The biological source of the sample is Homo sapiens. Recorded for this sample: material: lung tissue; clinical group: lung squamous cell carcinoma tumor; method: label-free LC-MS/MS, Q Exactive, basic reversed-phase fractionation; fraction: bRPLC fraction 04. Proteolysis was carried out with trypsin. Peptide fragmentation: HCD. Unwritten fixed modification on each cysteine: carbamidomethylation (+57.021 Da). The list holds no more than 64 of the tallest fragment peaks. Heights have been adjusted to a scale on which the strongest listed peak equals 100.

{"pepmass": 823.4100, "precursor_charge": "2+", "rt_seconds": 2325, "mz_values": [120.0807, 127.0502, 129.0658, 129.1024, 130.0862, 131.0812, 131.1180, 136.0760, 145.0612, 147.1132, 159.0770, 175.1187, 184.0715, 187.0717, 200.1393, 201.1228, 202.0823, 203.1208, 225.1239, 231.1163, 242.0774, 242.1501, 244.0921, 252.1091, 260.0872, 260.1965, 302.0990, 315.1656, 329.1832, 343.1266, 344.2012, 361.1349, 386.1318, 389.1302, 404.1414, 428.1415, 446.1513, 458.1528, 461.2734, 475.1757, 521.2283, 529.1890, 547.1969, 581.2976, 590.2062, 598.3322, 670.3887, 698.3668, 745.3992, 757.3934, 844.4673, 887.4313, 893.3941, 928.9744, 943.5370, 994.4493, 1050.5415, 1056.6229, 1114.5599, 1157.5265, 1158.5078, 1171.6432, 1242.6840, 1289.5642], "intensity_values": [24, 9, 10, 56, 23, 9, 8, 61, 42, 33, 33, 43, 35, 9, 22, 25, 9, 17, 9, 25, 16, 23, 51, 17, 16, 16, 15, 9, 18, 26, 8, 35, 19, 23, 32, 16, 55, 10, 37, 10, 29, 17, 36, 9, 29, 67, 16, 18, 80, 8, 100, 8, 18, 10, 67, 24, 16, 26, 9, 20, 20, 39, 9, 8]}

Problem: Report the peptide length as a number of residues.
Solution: It has 15 residues.

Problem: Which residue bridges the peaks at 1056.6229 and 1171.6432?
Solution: Gap of 115.0203 observed, consistent with residue mass 115.0269 for aspartate (D).

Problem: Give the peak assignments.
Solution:
844.4673  y7
745.3992  y6
943.5370  y8
598.3322  y5
129.1024  y1-H2O
145.0612  b1
1171.6432  y10
461.2734  y4
184.0715  b2-H2O
159.0770  internal DA-CO
147.1132  y1
404.1414  b4
590.2062  b6
1056.6229  y9
201.1228  internal SL
120.0807  Imm-F
130.0862  y1-NH3
389.1302  internal SDAD
386.1318  b4-H2O
252.1091  internal HN
260.0872  internal GSD
242.0774  internal GSD-H2O
260.1965  y2
302.0990  internal DAD
475.1757  b5
1242.6840  y11
581.2976  y5-NH3
202.0823  b2
315.1656  internal NSL
187.0717  internal DA

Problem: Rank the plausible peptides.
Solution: (+43.01)-TGSDADLVVFHNSLK
Reliability: 0.99

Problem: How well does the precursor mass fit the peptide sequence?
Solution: m/z calculated: 823.4127. Resulting error: -3.2 ppm.

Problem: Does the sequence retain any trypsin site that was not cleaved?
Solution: None present.